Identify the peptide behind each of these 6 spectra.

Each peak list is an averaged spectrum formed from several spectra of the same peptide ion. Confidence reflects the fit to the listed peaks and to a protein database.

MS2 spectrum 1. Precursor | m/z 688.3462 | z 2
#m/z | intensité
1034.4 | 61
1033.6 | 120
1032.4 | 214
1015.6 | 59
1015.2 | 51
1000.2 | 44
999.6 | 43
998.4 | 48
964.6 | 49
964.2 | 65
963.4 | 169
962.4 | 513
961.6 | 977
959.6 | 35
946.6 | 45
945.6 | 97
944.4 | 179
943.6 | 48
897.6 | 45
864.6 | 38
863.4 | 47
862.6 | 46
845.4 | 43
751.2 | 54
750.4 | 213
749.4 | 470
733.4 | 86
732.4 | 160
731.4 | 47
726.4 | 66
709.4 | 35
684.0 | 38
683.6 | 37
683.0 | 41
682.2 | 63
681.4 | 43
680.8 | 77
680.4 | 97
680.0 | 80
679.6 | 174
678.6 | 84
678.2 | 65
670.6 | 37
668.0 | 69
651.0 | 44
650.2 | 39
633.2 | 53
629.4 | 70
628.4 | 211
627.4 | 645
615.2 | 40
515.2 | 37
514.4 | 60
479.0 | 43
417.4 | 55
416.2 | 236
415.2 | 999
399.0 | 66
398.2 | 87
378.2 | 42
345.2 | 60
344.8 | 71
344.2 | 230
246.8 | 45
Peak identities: y3 = 344.2 | y4 = 415.2 | y5 = 514.4 | y6 = 627.4 | y7 = 726.4 | y9 = 897.6 | b3 = 378.2 | b7 = 749.4 | b8 = 862.6 | b9 = 961.6 | y4-NH3 = 398.2 | y7-NH3 = 709.4 | b6-NH3 = 633.2 | b7-H2O = 731.4 | b7-NH3 = 732.4 | b8-NH3 = 845.4 | b9-H2O = 943.6 | b10-NH3 = 1015.6 | parent-H2O++ = 679.6 | y4 isotope = 416.2 | y6 isotope = 628.4 | b7-NH3 isotope = 733.4 | b7 isotope = 750.4 | b9 isotope = 962.4
Top hit: YDVTGNVLVAPNN (prob. 99%)
PTMs: none; Chemical formula: C60H94N16O21

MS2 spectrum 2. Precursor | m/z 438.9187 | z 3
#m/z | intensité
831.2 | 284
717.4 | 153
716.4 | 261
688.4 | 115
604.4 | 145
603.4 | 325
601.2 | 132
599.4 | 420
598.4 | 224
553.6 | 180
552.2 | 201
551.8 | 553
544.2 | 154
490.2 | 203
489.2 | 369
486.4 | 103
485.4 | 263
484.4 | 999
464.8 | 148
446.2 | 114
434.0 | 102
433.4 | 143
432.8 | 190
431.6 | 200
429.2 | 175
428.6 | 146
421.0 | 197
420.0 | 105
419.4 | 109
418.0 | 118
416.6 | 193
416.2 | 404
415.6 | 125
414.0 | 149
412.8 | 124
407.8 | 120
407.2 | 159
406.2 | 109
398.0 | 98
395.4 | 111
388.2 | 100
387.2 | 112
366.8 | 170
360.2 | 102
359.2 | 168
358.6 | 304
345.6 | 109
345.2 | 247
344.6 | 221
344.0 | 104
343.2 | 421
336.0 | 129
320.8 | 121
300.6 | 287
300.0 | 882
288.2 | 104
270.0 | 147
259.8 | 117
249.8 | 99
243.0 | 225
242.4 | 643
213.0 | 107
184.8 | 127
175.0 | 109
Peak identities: y1 = 175.0 | y2 = 288.2 | y3 = 387.2 | y4 = 484.4 | y5 = 599.4 | y8++ = 414.0 | y10++ = 551.8 | b4 = 489.2 | b6 = 603.4 | b7 = 716.4 | b7++ = 358.6 | b8++ = 416.2 | b9++ = 464.8 | y4 isotope = 485.4 | b6 isotope = 604.4 | b7 isotope = 717.4
Top hit: VIFEGGIDPVLR (prob. 99%)
PTMs: none; Chemical formula: C61H99N15O17

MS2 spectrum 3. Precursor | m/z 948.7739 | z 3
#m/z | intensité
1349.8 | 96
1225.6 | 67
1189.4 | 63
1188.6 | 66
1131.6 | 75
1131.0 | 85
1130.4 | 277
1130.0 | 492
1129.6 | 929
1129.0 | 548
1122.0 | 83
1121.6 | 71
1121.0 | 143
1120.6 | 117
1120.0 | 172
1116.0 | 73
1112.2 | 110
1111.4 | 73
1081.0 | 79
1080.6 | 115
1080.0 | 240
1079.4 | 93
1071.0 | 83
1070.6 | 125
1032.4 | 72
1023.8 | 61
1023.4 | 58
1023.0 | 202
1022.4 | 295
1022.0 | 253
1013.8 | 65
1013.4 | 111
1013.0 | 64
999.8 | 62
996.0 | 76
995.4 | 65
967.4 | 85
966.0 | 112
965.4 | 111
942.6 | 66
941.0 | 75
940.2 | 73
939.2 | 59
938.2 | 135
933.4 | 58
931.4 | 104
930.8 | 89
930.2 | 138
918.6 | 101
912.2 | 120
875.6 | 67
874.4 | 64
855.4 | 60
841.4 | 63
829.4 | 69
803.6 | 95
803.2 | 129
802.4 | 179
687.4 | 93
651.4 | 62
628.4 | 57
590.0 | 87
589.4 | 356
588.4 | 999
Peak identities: y5 = 588.4 | y6 = 687.4 | y7 = 802.4 | y11 = 1188.6 | y17++ = 874.4 | y20++ = 967.4 | y21++ = 995.4 | b10 = 855.4 | b11 = 912.2 | b16 = 1225.6 | b23++ = 965.4 | b24++ = 1022.4 | b26++ = 1129.0 | b30++ = 1349.8 | b24-H2O++ = 1013.0 | b25-H2O++ = 1070.6 | b26-H2O++ = 1120.0 | b25++ or b14-H2O = 1079.4 | y5 isotope = 589.4
Top hit: SYSAGGGAGFGGGAGAGFNLSDAIDVPTNEK (prob. 90%)
PTMs: none; Chemical formula: C122H182N34O45

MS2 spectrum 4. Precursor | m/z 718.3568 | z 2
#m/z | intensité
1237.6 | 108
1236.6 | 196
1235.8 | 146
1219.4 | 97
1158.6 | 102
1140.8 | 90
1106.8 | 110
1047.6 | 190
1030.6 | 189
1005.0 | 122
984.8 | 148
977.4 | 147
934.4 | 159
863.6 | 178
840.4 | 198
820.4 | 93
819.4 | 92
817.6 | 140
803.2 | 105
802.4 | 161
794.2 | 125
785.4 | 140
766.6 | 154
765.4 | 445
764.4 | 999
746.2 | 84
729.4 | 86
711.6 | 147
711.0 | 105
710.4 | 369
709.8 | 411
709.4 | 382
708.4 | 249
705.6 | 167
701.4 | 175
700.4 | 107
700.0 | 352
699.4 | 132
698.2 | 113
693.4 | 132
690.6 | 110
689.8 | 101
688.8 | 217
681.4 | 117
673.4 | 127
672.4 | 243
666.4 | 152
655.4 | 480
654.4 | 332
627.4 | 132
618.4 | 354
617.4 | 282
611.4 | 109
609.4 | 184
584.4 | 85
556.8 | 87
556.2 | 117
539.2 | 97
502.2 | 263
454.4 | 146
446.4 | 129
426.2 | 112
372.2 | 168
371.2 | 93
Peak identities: y4 = 502.2 | y5 = 617.4 | y6 = 764.4 | y7 = 863.6 | y8 = 977.4 | y9 = 1106.8 | y10 = 1235.8 | y10++ = 618.4 | b6 = 672.4 | b7 = 819.4 | b8 = 934.4 | b9 = 1047.6 | y3-H2O = 371.2 | b5-NH3 = 556.2 | b6-H2O = 654.4 | b6-NH3 = 655.4 | b7-NH3 = 802.4 | b9-NH3 = 1030.6 | b10-NH3 = 1158.6 | parent-H2O++ = 709.8 | b6 isotope = 673.4 | y6 isotope = 765.4
Top hit: TVEENVFDLQNK (prob. 99%)
PTMs: none; Chemical formula: C62H98N16O23

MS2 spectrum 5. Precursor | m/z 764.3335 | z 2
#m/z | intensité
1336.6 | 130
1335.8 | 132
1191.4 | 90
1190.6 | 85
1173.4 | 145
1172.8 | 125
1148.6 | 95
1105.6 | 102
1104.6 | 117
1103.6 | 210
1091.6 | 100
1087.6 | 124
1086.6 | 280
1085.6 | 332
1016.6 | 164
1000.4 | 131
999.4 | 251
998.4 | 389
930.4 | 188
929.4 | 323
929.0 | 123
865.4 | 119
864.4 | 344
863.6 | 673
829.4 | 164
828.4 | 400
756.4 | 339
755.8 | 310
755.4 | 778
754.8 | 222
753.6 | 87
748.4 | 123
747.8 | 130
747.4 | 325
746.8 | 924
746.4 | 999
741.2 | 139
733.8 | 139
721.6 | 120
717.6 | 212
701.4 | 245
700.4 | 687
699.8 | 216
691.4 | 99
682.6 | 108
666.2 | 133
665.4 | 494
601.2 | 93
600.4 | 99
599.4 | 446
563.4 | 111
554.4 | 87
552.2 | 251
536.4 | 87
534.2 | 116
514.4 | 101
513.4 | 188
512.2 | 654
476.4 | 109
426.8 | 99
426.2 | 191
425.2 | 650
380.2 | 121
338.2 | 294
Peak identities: y2 = 338.2 | y3 = 425.2 | y4 = 512.2 | y5 = 599.4 | y6 = 700.4 | y7 = 863.6 | y9 = 1091.6 | y10 = 1148.6 | y12++ = 699.8 | b3 = 380.2 | b5 = 552.2 | b6 = 665.4 | b7 = 828.4 | b8 = 929.4 | b9 = 1016.6 | b10 = 1103.6 | b11 = 1190.6 | b5-H2O = 534.2 | b9-H2O = 998.4 | parent-H2O++ = 755.4 | y3 isotope = 426.2 | y5 isotope = 600.4 | y6 isotope = 701.4 | b7 isotope = 829.4 | y7 isotope = 864.4 | b8 isotope = 930.4 | b9-H2O isotope = 999.4 | b10 isotope = 1104.6
Top hit: (ac)-SYSGDIYTSSSYR (prob. 99%)
PTMs: acetylation on the N-terminus; Chemical formula: C66H94N16O26

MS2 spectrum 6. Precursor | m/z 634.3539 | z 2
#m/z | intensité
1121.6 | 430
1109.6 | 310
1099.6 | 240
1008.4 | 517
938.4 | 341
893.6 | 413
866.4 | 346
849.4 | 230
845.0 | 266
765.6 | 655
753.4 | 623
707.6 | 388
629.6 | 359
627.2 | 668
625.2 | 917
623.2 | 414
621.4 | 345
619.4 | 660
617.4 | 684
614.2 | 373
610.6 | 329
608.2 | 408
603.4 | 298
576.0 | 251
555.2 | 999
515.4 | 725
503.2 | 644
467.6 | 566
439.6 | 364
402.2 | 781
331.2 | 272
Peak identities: y3 = 331.2 | y4 = 402.2 | y5 = 515.4 | y7 = 765.6 | y8 = 893.6 | y10 = 1109.6 | b5 = 503.2 | b7 = 753.4 | b8 = 866.4 | b10 = 1008.4 | b11 = 1121.6 | b8-NH3 = 849.4 | parent-H2O++ = 625.2
Top hit: SASEQHLLAALK (prob. 99%)
PTMs: none; Chemical formula: C55H94N16O18; Protein: Probable imidazolonepropionase (amdhd1, Q7SXK5); Species: Danio rerio

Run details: The material is from Danio rerio. The data were collected using CID fragmentation. Fragment masses are of low resolution, good to about 0.5 m/z.